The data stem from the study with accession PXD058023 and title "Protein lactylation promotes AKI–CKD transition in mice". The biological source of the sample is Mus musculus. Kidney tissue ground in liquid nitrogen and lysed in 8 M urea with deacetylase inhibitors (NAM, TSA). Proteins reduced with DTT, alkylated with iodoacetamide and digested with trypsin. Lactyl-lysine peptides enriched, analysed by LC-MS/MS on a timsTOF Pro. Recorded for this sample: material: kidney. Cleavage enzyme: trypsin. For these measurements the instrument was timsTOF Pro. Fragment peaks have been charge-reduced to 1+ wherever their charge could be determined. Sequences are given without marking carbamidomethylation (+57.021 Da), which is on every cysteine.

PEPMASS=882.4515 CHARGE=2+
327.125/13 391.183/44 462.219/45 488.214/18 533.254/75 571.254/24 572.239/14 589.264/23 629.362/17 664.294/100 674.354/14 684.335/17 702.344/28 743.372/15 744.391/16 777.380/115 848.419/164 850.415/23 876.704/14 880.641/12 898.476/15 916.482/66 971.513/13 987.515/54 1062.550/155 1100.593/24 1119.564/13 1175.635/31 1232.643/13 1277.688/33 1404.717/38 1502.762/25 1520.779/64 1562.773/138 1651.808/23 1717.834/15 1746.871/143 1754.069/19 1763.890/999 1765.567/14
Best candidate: IMDQTLK[hydroxyisobutyryl]ALMAAEDK
Estimated probability: 90%
Close rivals: none
Formula: C75H130N18O26S2
Cleavages seen: 11 of 14
Observed mass: 1762.888 Da
Residues the ladder does not order: I1-D3, D14-K15
Marked peaks: p = 1763.890, y8 = 848.419, y9 = 1062.550, y7 = 777.380, y6 = 664.294, y5 = 533.254, b7 = 916.482, b8 = 987.515, y4 = 462.219, y3 = 391.183, y12 = 1404.717, y10 = 1175.635, b6 = 702.344, b13 = 1502.762, b5-H2O = 571.254, b9 = 1100.593, b5 = 589.264, b4 = 488.214, b6-H2O = 684.335, b13-NH3++ = 743.372, b7-H2O = 898.476, b5-NH3 = 572.239, a6 = 674.354